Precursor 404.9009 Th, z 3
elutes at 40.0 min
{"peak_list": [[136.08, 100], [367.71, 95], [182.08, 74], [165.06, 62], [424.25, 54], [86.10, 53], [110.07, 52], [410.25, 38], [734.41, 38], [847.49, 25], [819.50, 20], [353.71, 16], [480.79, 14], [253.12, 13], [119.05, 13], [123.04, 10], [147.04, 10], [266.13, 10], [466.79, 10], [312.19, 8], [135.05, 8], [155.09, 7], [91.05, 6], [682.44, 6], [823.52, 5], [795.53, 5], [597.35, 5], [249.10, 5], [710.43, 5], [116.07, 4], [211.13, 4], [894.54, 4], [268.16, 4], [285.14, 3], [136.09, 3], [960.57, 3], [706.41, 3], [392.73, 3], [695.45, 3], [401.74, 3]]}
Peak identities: {"86.10": "imm. L/I", "110.07": "imm. H", "136.08": "imm. Y", "182.08": "y1", "249.10": "b2-17", "253.12": "y2", "266.13": "b2", "268.16": "b4^2+", "367.71": "b6^2+", "424.25": "b7^2+", "480.79": "b8^2+", "706.41": "a6", "734.41": "b6", "819.50": "a7", "847.49": "b7", "960.57": "b8"}
Candidate: HQLRAQILAY
Assignment confidence: very high
Not ruled out: none
Modified residues: none | Explained intensity: 70% | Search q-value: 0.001 | Protein match: SWI/SNF-related matrix-associated actin-dependent regulator of chromatin subfamily A member 2 (SMARCA2, P51531) | Position in protein: 180-189 | Protein's organism: Homo sapiens | Neutral mass: 1211.681 Da

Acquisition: Sample organism: Homo sapiens. The sample: strain: 721.221 B-lymphoblastoid cell line (monoallelic HLA); material: cells; genotype: HLA-B*15:02; treatment: no drug; extract: HLA class I-bound peptides (W6/32 immunoprecipitation, acid elution). The experiment did not involve protease digestion of the sample. Mass spectrometer: Orbitrap Fusion. Fragmentation method: HCD.